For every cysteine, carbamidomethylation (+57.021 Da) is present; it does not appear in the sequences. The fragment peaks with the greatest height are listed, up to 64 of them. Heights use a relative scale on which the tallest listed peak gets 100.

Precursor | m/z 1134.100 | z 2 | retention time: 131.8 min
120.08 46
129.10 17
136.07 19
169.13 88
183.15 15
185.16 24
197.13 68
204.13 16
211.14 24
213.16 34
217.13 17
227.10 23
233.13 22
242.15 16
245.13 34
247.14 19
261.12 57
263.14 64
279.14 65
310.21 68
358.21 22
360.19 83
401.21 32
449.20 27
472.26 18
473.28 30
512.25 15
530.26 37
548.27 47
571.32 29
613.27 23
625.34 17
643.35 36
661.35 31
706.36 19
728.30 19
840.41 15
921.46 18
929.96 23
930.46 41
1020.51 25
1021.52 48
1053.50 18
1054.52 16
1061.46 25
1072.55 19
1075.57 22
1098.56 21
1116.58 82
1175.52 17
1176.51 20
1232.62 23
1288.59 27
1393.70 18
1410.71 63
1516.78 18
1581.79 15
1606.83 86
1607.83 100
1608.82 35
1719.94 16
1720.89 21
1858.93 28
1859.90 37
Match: TSPYVLPVPFLNVLNGGSHAGGA
Match confidence: strong, 90%
Chemical formula: C104H159N27O30 | Monoisotopic mass: 2266.1746 Da | Explained intensity: 39% | Cleavages seen: 7 of 22 | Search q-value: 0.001 | Protein: Enolase 1 (ENO1, P00924) | Protein positions: 142-164 | Species: Saccharomyces cerevisiae | Cleavage: one end was not made by the enzyme
Assignments:
imm(F)	120.08
imm(Y)	136.07
int. VLP	310.21
int. PYV	360.19
b4	449.20
int. PFLN	472.26
int. PYVL	473.28
b5-H2O	530.26
b5	548.27
int. PFLNV	571.32
y8	613.27
b6-H2O	643.35
b6	661.35
y10	840.41
y11-H2O	921.46
y12	1053.50
y15-NH3	1393.70
y15	1410.71
y17	1606.83
y17 M+1	1607.83
y18	1719.94

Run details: Enzyme: trypsin. Frag. method: HCD.